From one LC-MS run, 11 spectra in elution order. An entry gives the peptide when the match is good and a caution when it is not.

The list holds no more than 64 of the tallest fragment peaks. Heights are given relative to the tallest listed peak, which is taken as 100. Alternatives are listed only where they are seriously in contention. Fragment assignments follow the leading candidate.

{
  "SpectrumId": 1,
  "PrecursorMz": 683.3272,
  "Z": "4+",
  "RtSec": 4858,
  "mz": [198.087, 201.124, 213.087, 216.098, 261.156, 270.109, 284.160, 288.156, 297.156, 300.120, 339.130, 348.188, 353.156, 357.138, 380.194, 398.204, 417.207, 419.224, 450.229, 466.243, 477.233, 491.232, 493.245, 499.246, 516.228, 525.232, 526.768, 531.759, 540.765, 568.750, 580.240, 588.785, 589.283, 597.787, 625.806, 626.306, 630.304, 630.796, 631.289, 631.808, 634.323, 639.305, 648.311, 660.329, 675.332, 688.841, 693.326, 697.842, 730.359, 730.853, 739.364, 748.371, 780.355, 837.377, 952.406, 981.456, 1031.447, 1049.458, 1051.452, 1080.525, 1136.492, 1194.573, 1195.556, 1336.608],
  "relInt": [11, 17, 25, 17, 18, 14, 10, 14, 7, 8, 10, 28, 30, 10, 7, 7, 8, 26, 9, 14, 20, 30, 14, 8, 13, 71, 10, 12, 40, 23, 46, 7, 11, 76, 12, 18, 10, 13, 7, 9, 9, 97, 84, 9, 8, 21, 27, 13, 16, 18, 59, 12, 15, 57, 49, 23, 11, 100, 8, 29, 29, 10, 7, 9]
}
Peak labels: -
Candidates, best first: no peptide assigned

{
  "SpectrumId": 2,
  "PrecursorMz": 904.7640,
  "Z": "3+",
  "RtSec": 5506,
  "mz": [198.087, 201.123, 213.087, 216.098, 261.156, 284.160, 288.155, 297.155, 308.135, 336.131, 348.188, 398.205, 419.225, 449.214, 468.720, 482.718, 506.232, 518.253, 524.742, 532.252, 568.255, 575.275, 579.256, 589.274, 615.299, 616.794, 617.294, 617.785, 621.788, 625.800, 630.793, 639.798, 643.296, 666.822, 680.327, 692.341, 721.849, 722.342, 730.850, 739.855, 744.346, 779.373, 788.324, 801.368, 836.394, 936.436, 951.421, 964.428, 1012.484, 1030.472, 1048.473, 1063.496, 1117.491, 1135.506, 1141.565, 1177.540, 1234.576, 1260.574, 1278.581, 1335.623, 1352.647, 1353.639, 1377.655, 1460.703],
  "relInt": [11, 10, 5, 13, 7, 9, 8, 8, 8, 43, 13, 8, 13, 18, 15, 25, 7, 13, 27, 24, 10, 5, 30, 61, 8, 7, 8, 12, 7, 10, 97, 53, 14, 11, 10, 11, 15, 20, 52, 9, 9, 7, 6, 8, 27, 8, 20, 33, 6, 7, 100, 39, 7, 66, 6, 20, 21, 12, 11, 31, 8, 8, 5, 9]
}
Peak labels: 261.156 [y3 +GGK]; 348.188 [y4 +S]; 419.225 [y5 +A]; 579.256 [y6 +C[Carbamidomethyl]]; 692.341 [y7 +L]; 779.373 [y8 +S]; 836.394 [y9 +G]; 951.421 [y10 +D]; 1048.473 [y11 +P]; 524.742 [y11^2+]; 1135.506 [y12 +S]; 568.255 [y12^2+]; 1234.576 [y13 +V]; 617.785 [y13^2+]; 1335.623 [y14 +T]; 336.131 [b3 +TN[Ammonia-loss]H]; 449.214 [b4 +I]; 506.232 [b5 +G]; 643.296 [b6 +H]; 744.346 [b7 +T]; 801.368 [b8 +G]; 964.428 [b9 +Y]; 482.718 [b9^2+]; 1063.496 [b10 +V]; 532.252 [b10^2+]; 1177.540 [b11 +N]; 589.274 [b11^2+]; 1278.581 [b12 +T]; 639.798 [b12^2+]; 1377.655 [b13 +V]; 739.855 [b14^2+ +T]; 1030.472 [y11-H2O]; 1117.491 [y12-H2O]; 1260.574 [b12-H2O]; 630.793 [b12-H2O^2+]; 680.327 [b13-H2O^2+]; 1460.703 [b14-H2O]; 730.850 [b14-H2O^2+]; 308.135 [a3]; 615.299 [a6]; 936.436 [a9]; 198.087 [internal-NT-H2O]; 201.123 [internal-TV]; 213.087 [internal-PD]; 216.098 [internal-NT]; 284.160 [internal-VSP]; 288.155 [internal-TVS]
Candidates, best first:
- TN[Ammonia-loss]HIGHTGYVNTVTVSPDGSLC[Carbamidomethyl]ASGGK 60%

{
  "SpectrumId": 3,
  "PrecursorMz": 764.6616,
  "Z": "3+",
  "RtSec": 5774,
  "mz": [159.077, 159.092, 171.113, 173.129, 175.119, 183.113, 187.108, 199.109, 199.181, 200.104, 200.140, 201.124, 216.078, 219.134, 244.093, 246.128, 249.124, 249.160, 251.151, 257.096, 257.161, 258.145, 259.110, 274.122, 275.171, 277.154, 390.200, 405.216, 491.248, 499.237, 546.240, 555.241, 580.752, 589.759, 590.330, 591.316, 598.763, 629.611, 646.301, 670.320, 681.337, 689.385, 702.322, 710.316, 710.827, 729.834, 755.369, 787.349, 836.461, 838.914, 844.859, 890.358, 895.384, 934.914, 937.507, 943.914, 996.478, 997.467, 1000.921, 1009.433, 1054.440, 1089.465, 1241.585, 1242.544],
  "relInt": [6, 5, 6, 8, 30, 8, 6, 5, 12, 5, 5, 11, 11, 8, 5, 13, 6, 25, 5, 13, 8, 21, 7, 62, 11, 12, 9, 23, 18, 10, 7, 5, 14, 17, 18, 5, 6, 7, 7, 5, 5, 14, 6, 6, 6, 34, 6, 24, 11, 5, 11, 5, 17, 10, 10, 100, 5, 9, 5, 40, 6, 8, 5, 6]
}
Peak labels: 175.119 [y1 +R]; 405.216 [y3 +TE]; 997.467 [y8]; 499.237 [y8^2+]; 729.834 [y12^2+]; 787.349 [y13^2+ +D]; 844.859 [y14^2+ +D]; 895.384 [y15^2+ +T]; 943.914 [y16^2+ +P]; 629.611 [y16^3+]; 1009.433 [y17^2+ +M]; 274.122 [b2 +IC[Carbamidomethyl]]; 1242.544 [y10-NH3]; 934.914 [y16-H2O^2+]; 1000.921 [y17-NH3^2+]; 246.128 [a2]; 159.077 [internal-AS]; 171.113 [internal-PT-CO]; 199.109 [internal-PT]; 200.104 [internal-AQ]
Candidates, best first:
- IC[Carbamidomethyl]MPTDDAQFDASRYDTER isolated at M+1 99%
Monoisotopic mass: 2289.9630 Da; Intensity explained: 52%; Bonds covered: 9 of 18

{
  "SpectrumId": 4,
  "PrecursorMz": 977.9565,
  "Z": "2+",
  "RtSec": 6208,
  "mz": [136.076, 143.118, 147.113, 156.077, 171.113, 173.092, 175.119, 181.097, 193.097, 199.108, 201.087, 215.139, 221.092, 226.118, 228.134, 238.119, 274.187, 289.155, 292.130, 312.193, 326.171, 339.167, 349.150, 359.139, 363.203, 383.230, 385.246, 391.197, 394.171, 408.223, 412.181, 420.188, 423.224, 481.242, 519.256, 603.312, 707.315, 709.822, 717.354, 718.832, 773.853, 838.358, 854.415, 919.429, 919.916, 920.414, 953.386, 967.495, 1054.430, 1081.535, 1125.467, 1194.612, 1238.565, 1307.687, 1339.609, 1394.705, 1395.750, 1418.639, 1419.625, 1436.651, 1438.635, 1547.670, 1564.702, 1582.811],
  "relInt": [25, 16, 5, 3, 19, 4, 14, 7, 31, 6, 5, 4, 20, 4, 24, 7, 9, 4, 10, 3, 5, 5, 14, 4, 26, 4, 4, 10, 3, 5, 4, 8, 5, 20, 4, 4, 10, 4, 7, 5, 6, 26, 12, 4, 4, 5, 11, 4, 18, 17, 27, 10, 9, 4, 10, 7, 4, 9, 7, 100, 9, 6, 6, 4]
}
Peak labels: 175.119 [y1 +R]; 707.315 [y6]; 838.358 [y7 +M]; 953.386 [y8 +D]; 1054.430 [y9 +T]; 1125.467 [y10 +A]; 1238.565 [y11 +L]; 1339.609 [y12 +T]; 1436.651 [y13 +P]; 718.832 [y13^2+]; 1564.702 [y14 +Q]; 171.113 [b2 +AV]; 228.134 [b3 +G]; 391.197 [b4 +Y]; 519.256 [b5 +Q]; 717.354 [b7 +PT]; 1418.639 [y13-H2O]; 1419.625 [y13-NH3]; 709.822 [y13-H2O^2+]; 1547.670 [y14-NH3]; 773.853 [y14-H2O^2+]; 143.118 [a2]; 363.203 [a4]; 173.092 [internal-AT]; 181.097 [internal-PT-H2O]; 193.097 [internal-GY-CO]; 199.108 [internal-PT]; 215.139 [internal-TL]; 221.092 [internal-GY]; 226.118 [internal-QP]; 292.130 [internal-YQ]; 312.193 [internal-PTL]; 349.150 [internal-GYQ]; 383.230 [internal-PTLA]; 136.076 [immonium Y]
Candidates, best first:
- AVGYQPTLATDMGSMQER 99%
Monoisotopic mass: 1953.8924 Da; Intensity explained: 73%; Bonds covered: 12 of 17

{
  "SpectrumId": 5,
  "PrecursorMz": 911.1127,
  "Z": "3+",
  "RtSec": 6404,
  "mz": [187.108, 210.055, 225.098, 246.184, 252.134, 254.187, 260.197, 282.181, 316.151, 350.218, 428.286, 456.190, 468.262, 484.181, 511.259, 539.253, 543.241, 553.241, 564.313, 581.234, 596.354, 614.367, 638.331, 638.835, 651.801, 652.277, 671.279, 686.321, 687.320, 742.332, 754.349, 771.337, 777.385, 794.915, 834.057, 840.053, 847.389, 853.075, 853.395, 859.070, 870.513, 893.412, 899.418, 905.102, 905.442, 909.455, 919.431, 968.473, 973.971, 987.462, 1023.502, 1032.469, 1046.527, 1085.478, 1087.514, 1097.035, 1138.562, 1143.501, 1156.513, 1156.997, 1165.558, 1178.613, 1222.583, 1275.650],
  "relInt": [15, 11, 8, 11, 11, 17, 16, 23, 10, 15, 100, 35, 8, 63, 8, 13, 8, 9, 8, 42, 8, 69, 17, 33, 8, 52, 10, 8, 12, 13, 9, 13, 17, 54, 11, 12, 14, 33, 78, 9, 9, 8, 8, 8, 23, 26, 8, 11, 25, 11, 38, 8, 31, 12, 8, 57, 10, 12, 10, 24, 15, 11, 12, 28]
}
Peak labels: 870.513 [y7]; 794.915 [y13^2+]; 909.455 [y16^2+ +GGD]; 973.971 [y17^2+ +E]; 1023.502 [y18^2+ +V]; 1097.035 [y19^2+ +F]; 1165.558 [y20^2+ +H]; 539.253 [b4]; 686.321 [b5 +F]; 1143.501 [b10]; 1222.583 [b21^2+]; 1156.997 [b20-H2O^2+]; 511.259 [a4]; 905.102 [precursor-H2O^3+]; 905.442 [precursor-NH3^3+]
Candidates, best first:
- K[Carboxymethyl]TNHFVEGGDFGNREDQINNLLR 40%

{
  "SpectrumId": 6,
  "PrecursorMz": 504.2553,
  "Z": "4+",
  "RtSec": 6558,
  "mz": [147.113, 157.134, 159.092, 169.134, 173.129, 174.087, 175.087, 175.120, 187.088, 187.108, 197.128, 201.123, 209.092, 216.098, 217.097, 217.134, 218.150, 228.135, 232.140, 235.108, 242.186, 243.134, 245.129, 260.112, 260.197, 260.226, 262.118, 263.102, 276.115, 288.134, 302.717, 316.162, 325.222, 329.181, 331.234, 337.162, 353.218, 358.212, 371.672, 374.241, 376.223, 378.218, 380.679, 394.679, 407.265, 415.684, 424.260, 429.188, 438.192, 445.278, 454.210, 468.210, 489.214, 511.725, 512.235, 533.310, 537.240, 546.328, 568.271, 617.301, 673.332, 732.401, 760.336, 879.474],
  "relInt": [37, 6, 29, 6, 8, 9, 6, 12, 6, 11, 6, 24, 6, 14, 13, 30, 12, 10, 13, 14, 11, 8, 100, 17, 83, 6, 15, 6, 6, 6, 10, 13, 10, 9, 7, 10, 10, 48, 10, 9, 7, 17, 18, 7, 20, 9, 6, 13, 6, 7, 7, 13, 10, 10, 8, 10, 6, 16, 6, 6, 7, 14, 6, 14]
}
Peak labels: 147.113 [y1 +K]; 218.150 [y2 +A]; 331.234 [y3 +L]; 445.278 [y4 +N]; 546.328 [y5 +T]; 732.401 [y6 +W]; 879.474 [y7 +F]; 263.102 [b2 +FN[Deamidated]]; 468.210 [b9^2+]; 511.725 [b10^2+ +S]; 568.271 [b11^2+ +I]; 201.123 [y2-NH3]; 235.108 [a2]; 329.181 [internal-TNL]; 159.092 [immonium W]
Candidates, best first:
- FN[Deamidated]GGGHINHSIFWTNLAK 75%
- FNGGGHIN[Deamidated]HSIFWTNLAK 20%
Positional isomers that this scan does not fully resolve.

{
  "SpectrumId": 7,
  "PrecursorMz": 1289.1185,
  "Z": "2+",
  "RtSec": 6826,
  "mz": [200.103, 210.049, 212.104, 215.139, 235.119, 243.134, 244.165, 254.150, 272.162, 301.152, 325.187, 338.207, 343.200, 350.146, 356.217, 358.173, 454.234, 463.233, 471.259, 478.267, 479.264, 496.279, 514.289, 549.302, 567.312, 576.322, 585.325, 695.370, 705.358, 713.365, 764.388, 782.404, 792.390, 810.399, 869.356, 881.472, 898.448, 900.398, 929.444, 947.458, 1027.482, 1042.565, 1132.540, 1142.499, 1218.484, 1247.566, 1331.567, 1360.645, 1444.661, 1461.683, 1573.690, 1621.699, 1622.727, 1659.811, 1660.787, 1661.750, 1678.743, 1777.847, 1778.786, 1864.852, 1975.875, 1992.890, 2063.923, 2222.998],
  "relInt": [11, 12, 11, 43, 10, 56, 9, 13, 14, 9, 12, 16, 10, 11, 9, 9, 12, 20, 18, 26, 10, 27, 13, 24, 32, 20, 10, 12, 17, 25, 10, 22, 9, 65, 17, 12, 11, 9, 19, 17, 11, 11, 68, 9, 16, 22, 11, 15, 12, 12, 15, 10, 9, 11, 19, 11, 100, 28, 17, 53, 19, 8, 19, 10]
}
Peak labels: 810.399 [y7]; 947.458 [y8 +H]; 1132.540 [y10 +GQ]; 1247.566 [y11 +D]; 1360.645 [y12 +I]; 1461.683 [y13 +T]; 1621.699 [y14 +C[Carbamidomethyl]]; 1678.743 [y15 +G]; 1992.890 [y18 +QSV]; 2063.923 [y19 +A]; 243.134 [b2 +EI]; 356.217 [b3 +L]; 514.289 [b5 +GT]; 585.325 [b6 +A]; 1864.852 [b18]; 792.390 [y7-H2O]; 929.444 [y8-H2O]; 1444.661 [y13-NH3]; 1975.875 [y18-NH3]; 338.207 [b3-H2O]; 496.279 [b5-H2O]; 567.312 [b6-H2O]; 695.370 [b7-H2O]; 782.404 [b8-H2O]; 881.472 [b9-H2O]; 215.139 [a2]; 200.103 [internal-AQ]; 235.119 [internal-HP]; 254.150 [internal-LGT-H2O]; 272.162 [internal-LGT]; 301.152 [internal-TAQ]; 350.146 [internal-PHD]; 358.173 [internal-GTAQ]; 463.233 [internal-PHDI]; 705.358 [internal-PHDIIE]
Candidates, best first:
- EILGTAQSVGC[Carbamidomethyl]TIDGQHPHDIIES 99%
Monoisotopic mass: 2576.2177 Da; Intensity explained: 66%; Bonds covered: 13 of 23

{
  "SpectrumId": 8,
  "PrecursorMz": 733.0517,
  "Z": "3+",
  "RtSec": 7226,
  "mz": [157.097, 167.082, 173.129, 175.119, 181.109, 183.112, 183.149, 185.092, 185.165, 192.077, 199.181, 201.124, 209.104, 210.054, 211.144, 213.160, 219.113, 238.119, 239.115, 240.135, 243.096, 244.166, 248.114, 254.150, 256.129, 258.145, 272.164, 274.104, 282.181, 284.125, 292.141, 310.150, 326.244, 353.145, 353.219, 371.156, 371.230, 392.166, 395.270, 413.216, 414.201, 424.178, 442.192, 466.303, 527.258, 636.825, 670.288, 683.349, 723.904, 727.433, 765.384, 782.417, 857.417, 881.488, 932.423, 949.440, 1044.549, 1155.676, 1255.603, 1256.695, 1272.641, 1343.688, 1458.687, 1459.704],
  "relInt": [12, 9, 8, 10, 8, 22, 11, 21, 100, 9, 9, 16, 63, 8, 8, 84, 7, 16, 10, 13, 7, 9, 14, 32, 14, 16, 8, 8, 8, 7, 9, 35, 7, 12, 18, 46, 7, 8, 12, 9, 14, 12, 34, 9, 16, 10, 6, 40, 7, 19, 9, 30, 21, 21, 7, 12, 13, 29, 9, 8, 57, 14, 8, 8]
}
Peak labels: 413.216 [y3 +HEK]; 527.258 [y4 +N]; 683.349 [y6 +GV]; 782.417 [y7 +V]; 881.488 [y8 +V]; 1044.549 [y9 +Y]; 1272.641 [y11 +PM]; 636.825 [y11^2+]; 1343.688 [y12 +A]; 857.417 [y16^2+]; 213.160 [b2 +VI]; 326.244 [b3 +I]; 258.145 [y2-H2O]; 395.270 [b4-H2O]; 466.303 [b5-H2O]; 185.165 [a2]; 157.097 [internal-VG]; 167.082 [internal-PS-H2O]; 173.129 [internal-IS-CO]; 183.112 [internal-IS-H2O]; 185.092 [internal-PS]; 201.124 [internal-IS]; 238.119 [internal-SAP-H2O]; 256.129 [internal-SAP]; 274.104 [internal-SAD]; 284.125 [internal-DAP]; 371.156 [internal-PSAD]; 392.166 [internal-PMY]; 442.192 [internal-PSADA]
Candidates, best first:
- VIISAPSADAPMYVVGVNHEK 90%
Monoisotopic mass: 2196.1249 Da; Intensity explained: 59%; Bonds covered: 11 of 20

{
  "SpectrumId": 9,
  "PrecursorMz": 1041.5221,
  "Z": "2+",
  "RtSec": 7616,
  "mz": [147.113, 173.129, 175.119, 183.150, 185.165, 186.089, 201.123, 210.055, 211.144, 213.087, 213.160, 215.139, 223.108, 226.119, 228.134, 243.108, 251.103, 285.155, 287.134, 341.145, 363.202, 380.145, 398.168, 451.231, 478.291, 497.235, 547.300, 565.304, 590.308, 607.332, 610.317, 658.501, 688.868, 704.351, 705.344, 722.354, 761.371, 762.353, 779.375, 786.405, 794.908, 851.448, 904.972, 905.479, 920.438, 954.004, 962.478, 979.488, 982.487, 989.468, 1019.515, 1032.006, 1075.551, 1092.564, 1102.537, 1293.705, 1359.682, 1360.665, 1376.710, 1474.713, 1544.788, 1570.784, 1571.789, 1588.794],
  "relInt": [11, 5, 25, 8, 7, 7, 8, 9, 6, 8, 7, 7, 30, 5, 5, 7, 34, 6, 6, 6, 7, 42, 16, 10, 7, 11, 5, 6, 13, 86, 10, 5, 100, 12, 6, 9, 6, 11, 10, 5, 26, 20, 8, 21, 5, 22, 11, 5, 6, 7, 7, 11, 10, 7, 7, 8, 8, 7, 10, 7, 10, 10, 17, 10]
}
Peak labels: 175.119 [y1 +R]; 478.291 [y3 +RF]; 607.332 [y4 +E]; 722.354 [y5 +N[Deamidated]]; 779.375 [y6 +G]; 979.488 [y8 +TV]; 1092.564 [y9 +I]; 1376.710 [y12 +GQV]; 688.868 [y12^2+]; 1588.794 [y14 +PD]; 794.908 [y14^2+]; 851.448 [y15^2+ +L]; 251.103 [b2 +SY]; 380.145 [b3 +E]; 989.468 [b9]; 1102.537 [b10 +I]; 1359.682 [b13 +TVG]; 1474.713 [b14 +N[Deamidated]]; 590.308 [y4-NH3]; 704.351 [y5-H2O]; 705.344 [y5-NH3]; 761.371 [y6-H2O]; 762.353 [y6-NH3]; 962.478 [y8-NH3]; 1075.551 [y9-NH3]; 1570.784 [y14-H2O]; 1571.789 [y14-NH3]; 786.405 [y14-NH3^2+]; 223.108 [a2]; 1032.006 [precursor-H2O^2+]; 173.129 [internal-TV-CO]; 183.150 [internal-LP-CO]; 185.165 [internal-VI-CO]; 186.089 [internal-GQ]; 201.123 [internal-TV]; 211.144 [internal-LP]; 213.087 [internal-PD]; 213.160 [internal-VI]; 215.139 [internal-IT]; 228.134 [internal-QV]; 285.155 [internal-GQV]; 398.168 [internal-PDGQ]; 497.235 [internal-PDGQV]; 610.317 [internal-PDGQVI]
Candidates, best first:
- SYELPDGQVITVGN[Deamidated]ERFR isolated at M+1 80%

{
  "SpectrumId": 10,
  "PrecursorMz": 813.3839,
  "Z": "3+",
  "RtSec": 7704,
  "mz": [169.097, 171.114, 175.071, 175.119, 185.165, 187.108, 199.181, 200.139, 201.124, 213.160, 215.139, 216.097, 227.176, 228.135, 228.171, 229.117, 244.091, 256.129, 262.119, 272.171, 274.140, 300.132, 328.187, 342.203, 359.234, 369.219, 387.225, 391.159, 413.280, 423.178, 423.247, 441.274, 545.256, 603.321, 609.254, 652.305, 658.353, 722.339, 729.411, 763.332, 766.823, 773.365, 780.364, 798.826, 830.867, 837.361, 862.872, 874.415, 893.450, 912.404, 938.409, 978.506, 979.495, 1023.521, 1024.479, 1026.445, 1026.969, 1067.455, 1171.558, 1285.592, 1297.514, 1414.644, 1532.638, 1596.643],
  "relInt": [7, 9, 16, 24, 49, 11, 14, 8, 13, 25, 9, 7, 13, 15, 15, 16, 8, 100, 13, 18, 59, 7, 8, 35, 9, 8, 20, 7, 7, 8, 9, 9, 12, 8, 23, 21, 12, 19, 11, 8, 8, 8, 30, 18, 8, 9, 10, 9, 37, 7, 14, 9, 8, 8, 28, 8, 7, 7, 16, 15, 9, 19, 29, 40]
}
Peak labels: 609.254 [y5]; 722.339 [y6 +L]; 837.361 [y7 +D]; 938.409 [y8 +T]; 1067.455 [y9 +E]; 1297.514 [y11 +DD]; 1596.643 [y13 +PW[Oxidation]]; 798.826 [y13^2+]; 862.872 [y14^2+ +K]; 912.404 [y15^2+ +V]; 1026.445 [y17^2+ +LD]; 175.071 [b2 +SS]; 274.140 [b3 +V]; 387.225 [b4 +I]; 545.256 [y5-CH4SO]; 773.365 [y7-CH4SO]; 874.415 [y8-CH4SO]; 1532.638 [y13-CH4SO]; 766.823 [y13-CH4SO^2+]; 830.867 [y14-CH4SO^2+]; 256.129 [b3-H2O]; 369.219 [b4-H2O]; 328.187 [internal-LDV]; 342.203 [internal-ILD]; 441.274 [internal-VILD]
Candidates, best first:
- SSVILDVKPW[Oxidation]DDETDLGEM[Oxidation]EK 55%
- SSVILDVKP[Oxidation]WDDETDLGEM[Oxidation]EK 20%
Positional isomers that this scan does not fully resolve.

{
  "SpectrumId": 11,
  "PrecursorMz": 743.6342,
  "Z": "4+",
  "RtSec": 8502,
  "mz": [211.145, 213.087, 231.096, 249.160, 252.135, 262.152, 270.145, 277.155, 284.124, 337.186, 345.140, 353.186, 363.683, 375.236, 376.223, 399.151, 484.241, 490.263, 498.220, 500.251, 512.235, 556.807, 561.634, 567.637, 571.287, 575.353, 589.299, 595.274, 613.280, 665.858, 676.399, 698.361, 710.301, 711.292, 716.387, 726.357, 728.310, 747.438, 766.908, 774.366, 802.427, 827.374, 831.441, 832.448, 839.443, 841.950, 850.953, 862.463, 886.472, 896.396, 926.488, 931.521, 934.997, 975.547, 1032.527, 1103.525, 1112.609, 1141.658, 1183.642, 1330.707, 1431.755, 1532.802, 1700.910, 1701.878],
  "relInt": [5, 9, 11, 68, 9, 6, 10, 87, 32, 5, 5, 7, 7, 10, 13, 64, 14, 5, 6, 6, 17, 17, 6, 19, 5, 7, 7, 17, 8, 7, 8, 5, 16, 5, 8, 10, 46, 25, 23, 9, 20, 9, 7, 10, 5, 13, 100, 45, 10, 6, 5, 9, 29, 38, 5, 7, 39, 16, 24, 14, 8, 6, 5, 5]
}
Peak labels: 262.152 [y2 +SR]; 375.236 [y3 +L]; 575.353 [y5 +TV]; 676.399 [y6 +T]; 747.438 [y7 +A]; 862.463 [y8 +D]; 975.547 [y9 +L]; 1112.609 [y10 +H]; 556.807 [y10^2+]; 1183.642 [y11 +A]; 1330.707 [y12 +F]; 665.858 [y12^2+]; 1431.755 [y13 +T]; 716.387 [y13^2+]; 1532.802 [y14 +T]; 766.908 [y14^2+]; 802.427 [y15^2+ +A]; 1700.910 [y16 +P]; 850.953 [y16^2+]; 567.637 [y16^3+]; 886.472 [y17^2+ +A]; 934.997 [y18^2+ +P]; 277.155 [b2 +IY]; 376.223 [b3 +V]; 774.366 [b7]; 1103.525 [b10 +LTD]; 841.950 [y16-H2O^2+]; 926.488 [y18-NH3^2+]; 249.160 [a2]; 213.087 [internal-DP]; 252.135 [internal-PAT-H2O]; 270.145 [internal-PAT]; 284.124 [internal-PAD]; 337.186 [internal-PAPA]; 399.151 [internal-PADD]; 512.235 [internal-PADDL]; 589.299 [internal-PATTFA]; 613.280 [internal-PADDLT]
Candidates, best first:
- IYVPADDLTDPAPATTFAHLDATTVLSR 99%
Monoisotopic mass: 2970.4975 Da; Intensity explained: 77%; Bonds covered: 19 of 27

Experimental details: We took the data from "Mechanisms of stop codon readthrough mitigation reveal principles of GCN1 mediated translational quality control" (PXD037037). Species in the dataset: Caenorhabditis elegans and Homo sapiens. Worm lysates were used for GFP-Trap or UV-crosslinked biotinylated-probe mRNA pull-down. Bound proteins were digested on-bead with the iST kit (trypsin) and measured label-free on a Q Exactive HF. The digest was prepared with trypsin. The spectra come from Q Exactive HF, and fragmentation was by HCD.